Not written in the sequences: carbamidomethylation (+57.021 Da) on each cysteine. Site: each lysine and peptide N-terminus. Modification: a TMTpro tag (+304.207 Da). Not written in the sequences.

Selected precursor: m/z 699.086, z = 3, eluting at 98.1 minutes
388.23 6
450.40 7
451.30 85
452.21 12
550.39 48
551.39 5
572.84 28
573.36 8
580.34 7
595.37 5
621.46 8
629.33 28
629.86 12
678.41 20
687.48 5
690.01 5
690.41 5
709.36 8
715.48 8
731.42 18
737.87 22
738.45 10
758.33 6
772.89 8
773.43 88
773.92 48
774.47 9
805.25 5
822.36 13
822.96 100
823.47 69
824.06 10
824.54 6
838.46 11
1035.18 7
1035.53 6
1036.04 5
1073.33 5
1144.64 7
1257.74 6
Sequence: LIAIDSQVLCGAVK - 0.99
Modifications: only the fixed ones
Molecular formula: C81[13C]14H165N19[15N]4O26S
Theoretical neutral mass: 2094.2368 Da
Cleavages seen: 7 of 13
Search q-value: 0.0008
Peptide ends: one end was not made by the enzyme
Order taken from the database: L1-I4, D5-V8
Fragment ions:
451.30  y1
452.21  y1 isotope
550.39  y2
551.39  y2 isotope
572.84  b8++
621.46  y3
629.33  b9++
678.41  y4
687.48  a4
709.36  b10++
715.48  b4
737.87  b11++
773.43  b12++
822.96  b13++
838.46  y5
1144.64  b8
1257.74  b9

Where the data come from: The sample is from Macaca mulatta. Seminal fluid proteins digested on S-Trap micro with trypsin, labelled with TMTpro 18-plex in two plexes with pooled references; 2D reversed-phase fractionation (20 fractions), 140-min LC, Orbitrap Fusion SPS-MS3. Conditions of this sample: run type: fraction series; material: seminal fluid; mixed conditions: pre-THC, moderate THC, heavy THC and post-discontinuation samples plus pooled reference. The peptides come from proteins digested with trypsin. The experiment used Orbitrap Fusion as its mass spectrometer. Fragment masses are of low resolution, good to about 0.5 m/z.